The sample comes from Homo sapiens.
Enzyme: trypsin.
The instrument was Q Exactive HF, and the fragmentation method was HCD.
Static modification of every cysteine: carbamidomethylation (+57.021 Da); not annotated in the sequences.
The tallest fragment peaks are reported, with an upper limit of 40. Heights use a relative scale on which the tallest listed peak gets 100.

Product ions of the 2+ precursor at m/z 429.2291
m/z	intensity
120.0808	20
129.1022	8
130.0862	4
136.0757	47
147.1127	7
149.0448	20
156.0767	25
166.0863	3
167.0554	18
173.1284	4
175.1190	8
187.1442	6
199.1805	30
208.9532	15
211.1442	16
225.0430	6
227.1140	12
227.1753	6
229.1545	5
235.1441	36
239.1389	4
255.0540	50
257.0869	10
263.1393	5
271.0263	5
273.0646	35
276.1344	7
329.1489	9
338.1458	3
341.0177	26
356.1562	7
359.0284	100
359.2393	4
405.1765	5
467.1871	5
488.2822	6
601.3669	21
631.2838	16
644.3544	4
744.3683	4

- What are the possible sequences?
  1. LLFQEAH	near certain

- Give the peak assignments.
  199.1805 is a2 | 156.0767 is y1 | 120.0808 is F immonium | 631.2838 is y5 | 227.1140 is y2 | 356.1562 is y3 | 227.1753 is b2 | 467.1871 is y4-NH3 | 405.1765 is int(FQE) | 744.3683 is y6 | 338.1458 is y3-H2O

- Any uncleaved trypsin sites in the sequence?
  No site was missed.

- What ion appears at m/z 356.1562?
  For m/z 356.1562, the assignment is y3: the last 3 residues (EAH), charge 1+.

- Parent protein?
  Serine/threonine-protein kinase TAO1 (TAOK1, Q7L7X3), residues 315 to 321.